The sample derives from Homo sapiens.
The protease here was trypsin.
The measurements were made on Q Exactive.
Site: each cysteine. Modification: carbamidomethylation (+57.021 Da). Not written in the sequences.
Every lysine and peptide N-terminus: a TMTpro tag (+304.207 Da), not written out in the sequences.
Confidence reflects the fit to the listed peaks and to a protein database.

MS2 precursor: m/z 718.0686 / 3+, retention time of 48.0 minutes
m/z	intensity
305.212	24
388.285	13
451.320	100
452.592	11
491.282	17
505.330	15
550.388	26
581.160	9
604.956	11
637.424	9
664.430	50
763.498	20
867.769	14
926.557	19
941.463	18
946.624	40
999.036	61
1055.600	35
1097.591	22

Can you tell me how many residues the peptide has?
The peptide has 13 residues.

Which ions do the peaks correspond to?
451.320 → y1
664.430 → y3
1055.600 → y6
550.388 → y2
305.212 → tag ion
1097.591 → b7
763.498 → y4
926.557 → y5
505.330 → b2

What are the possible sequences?
TVASRYDEYVNVK (prob. 0.99)

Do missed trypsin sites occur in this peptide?
The missed-cleavage count is 1, with no cut after R5.

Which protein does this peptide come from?
Programmed cell death 6-interacting protein (PDCD6IP, Q8WUM4), residues 286 to 298.

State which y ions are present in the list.
y1, y2, y3, y4, y5 and y6.

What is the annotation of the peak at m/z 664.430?
The identity of the m/z 664.430 peak is y3: the last 3 residues (NVK), charge 1+.